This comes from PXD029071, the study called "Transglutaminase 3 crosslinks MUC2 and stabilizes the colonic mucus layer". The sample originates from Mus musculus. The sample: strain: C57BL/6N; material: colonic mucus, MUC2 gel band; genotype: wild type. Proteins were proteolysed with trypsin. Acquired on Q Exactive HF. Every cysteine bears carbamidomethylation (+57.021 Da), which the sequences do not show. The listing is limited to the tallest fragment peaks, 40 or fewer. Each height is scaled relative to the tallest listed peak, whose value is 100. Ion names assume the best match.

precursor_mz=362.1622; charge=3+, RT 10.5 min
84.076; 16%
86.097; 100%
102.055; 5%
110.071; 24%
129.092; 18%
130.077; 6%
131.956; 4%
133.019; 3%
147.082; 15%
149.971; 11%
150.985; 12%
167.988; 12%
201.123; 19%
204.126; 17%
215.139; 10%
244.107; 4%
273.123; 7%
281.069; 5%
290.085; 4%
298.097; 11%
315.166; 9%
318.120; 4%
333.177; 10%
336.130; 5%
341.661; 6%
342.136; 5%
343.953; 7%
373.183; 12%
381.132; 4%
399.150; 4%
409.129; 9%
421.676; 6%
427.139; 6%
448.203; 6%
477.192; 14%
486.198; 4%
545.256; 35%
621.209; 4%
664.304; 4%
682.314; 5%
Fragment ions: y3 333.177; y4 448.203; y5 545.256; y6 682.314; y6++ 341.661; y7++ 421.676; y8++ 486.198; y3-H2O 315.166; y6-H2O 664.304; y8-H2O++ 477.192; a2 215.139; internal CH 298.097; internal PDEG 399.150; internal ECH-H2O 409.129; internal ECH 427.139; L/I immonium 86.097; E immonium 102.055; H immonium 110.071
Putative peptide: IECHPDEGK (0.99)
Modifications: only the fixed ones
Molecular formula: C44H69N13O17S
Mass error: -0.7 ppm
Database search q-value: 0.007
From protein: Mucin-2 (Muc2, Q80Z19)
Protein positions: 1217-1225
Taxon: Mus musculus
Residues the ladder does not order: E7-K9